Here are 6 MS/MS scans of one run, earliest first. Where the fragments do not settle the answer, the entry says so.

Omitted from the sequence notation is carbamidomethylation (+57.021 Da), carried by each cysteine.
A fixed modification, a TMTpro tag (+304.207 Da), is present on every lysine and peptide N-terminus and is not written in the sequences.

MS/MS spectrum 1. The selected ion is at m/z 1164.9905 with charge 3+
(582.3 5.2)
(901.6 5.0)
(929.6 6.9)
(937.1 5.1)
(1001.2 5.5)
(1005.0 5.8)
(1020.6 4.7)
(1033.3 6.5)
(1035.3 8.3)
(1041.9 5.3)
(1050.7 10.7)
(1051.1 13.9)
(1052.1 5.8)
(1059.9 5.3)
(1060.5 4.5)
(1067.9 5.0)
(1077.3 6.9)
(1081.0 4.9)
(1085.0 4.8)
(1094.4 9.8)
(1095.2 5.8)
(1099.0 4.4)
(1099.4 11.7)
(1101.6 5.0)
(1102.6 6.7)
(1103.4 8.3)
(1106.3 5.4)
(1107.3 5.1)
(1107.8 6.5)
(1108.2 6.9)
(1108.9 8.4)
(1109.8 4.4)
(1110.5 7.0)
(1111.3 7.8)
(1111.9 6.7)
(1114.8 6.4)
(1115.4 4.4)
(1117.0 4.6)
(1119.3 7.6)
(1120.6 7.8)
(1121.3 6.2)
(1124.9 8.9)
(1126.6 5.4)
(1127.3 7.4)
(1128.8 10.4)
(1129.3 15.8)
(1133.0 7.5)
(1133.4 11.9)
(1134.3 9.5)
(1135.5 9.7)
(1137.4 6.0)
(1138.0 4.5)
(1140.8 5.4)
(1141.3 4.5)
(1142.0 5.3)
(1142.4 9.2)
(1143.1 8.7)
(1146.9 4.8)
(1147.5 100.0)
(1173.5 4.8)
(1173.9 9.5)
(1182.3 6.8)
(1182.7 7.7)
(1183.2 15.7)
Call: unassigned

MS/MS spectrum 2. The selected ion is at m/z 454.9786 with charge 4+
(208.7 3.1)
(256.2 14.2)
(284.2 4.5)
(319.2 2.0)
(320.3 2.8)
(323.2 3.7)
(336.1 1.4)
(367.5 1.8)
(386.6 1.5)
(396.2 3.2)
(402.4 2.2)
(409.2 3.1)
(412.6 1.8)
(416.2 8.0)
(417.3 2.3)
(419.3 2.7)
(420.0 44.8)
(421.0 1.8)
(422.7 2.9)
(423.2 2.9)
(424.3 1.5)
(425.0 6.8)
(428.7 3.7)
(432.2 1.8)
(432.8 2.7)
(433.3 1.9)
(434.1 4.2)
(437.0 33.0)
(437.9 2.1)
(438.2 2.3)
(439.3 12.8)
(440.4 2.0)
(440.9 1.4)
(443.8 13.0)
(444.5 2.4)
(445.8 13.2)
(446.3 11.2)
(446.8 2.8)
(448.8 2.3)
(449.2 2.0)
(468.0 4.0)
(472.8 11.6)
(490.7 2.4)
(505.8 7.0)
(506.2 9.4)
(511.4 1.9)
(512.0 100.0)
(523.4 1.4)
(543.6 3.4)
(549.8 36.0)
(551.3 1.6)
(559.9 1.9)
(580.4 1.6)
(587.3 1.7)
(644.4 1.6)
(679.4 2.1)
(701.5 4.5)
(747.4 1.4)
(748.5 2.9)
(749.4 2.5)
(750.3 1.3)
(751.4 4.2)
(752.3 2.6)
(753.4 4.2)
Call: no peptide assigned

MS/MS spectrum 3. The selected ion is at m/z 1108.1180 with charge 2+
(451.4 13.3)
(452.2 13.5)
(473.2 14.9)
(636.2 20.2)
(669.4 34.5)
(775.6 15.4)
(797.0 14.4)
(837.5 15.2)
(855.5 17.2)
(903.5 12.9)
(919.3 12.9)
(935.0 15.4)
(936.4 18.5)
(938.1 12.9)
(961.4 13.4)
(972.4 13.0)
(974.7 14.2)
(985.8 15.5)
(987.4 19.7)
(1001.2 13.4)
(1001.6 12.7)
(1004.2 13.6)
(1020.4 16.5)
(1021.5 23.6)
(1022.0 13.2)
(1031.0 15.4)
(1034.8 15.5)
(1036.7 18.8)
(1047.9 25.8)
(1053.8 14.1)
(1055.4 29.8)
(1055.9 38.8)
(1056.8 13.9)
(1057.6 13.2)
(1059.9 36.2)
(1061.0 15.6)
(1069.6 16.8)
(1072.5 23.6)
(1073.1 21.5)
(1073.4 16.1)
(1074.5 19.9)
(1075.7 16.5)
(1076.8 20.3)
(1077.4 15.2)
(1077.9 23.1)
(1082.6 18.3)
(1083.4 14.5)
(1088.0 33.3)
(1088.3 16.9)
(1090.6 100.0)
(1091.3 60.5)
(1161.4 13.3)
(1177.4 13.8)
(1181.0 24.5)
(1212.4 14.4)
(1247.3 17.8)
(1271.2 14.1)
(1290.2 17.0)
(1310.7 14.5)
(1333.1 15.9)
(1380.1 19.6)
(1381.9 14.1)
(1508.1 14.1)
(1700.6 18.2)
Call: no confident match

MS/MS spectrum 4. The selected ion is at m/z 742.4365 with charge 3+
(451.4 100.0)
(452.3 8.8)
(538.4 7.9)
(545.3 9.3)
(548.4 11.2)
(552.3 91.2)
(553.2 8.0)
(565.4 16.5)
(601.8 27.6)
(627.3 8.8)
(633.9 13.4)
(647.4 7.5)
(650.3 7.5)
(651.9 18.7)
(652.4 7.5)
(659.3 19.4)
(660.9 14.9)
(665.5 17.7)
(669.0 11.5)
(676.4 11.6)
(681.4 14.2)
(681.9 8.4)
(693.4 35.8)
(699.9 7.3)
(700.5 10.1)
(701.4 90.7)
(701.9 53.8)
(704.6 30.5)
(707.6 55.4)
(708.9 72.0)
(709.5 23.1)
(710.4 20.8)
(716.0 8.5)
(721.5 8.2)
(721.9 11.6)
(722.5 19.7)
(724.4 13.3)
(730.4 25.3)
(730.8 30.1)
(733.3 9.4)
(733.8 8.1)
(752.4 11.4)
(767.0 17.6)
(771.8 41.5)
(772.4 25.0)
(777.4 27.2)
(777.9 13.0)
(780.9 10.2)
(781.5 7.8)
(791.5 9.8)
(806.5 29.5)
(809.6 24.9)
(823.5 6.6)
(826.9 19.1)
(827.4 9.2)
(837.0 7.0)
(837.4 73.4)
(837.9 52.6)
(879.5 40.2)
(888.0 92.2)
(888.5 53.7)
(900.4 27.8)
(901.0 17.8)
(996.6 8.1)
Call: SSTTPTPLLDVSGLTK, probability 99%
PTMs: only the fixed ones
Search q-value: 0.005
Annotated peaks: {"451.4": "y_1", "452.3": "y_1 isotope", "545.3": "b_8^2+", "552.3": "y_2", "553.2": "y_2 isotope", "647.4": "y_3-18", "650.3": "b_10-18^2+", "659.3": "b_10^2+", "665.5": "y_3", "681.4": "b_4", "699.9": "b_11-18^2+", "708.9": "b_11^2+", "722.5": "y_4", "724.4": "y_11^2+", "752.4": "b_12^2+", "780.9": "b_13^2+", "809.6": "y_5", "823.5": "y_13^2+", "837.4": "b_14^2+", "879.5": "b_6", "888.0": "b_15^2+"}

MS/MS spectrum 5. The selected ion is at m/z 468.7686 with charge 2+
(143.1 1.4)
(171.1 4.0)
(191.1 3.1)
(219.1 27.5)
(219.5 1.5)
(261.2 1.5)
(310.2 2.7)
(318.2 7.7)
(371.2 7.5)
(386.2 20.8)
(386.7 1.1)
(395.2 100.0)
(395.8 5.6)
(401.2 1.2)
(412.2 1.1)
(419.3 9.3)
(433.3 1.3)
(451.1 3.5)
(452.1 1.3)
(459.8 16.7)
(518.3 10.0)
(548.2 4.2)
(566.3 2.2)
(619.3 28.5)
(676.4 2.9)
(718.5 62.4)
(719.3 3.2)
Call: not identified

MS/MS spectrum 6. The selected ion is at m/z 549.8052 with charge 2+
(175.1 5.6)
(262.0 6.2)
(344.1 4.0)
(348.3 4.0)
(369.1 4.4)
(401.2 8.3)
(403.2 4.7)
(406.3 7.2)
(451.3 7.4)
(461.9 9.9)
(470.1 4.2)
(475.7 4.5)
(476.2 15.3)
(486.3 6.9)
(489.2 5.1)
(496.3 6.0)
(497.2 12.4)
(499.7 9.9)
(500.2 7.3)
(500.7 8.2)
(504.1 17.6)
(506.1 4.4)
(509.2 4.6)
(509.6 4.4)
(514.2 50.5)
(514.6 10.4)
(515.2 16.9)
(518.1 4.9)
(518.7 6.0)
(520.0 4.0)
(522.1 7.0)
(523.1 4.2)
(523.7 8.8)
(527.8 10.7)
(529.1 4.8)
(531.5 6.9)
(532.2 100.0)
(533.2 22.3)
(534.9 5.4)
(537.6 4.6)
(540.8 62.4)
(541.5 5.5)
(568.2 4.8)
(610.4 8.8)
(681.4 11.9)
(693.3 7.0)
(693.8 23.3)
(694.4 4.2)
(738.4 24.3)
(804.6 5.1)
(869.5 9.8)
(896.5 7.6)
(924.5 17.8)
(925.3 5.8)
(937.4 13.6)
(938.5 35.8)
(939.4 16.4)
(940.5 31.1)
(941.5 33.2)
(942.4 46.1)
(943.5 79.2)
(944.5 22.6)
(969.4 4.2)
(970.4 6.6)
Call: no reliable match

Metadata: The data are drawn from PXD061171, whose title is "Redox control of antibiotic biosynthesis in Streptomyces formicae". The sample was obtained from Streptomyces formicae. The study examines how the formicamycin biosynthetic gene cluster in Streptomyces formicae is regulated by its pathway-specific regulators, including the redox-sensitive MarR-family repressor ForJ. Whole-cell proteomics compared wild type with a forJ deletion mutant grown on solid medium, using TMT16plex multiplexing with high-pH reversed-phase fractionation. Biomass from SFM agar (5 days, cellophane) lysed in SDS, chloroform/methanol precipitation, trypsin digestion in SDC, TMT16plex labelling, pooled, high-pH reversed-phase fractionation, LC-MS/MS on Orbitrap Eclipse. Sample conditions: material: whole-cell biomass; medium: SFM agar; time: 5 days growth. Digestion: trypsin. Data were collected with CID fragmentation on Orbitrap Eclipse. Fragments were measured at unit resolution, so match them within 0.5 m/z.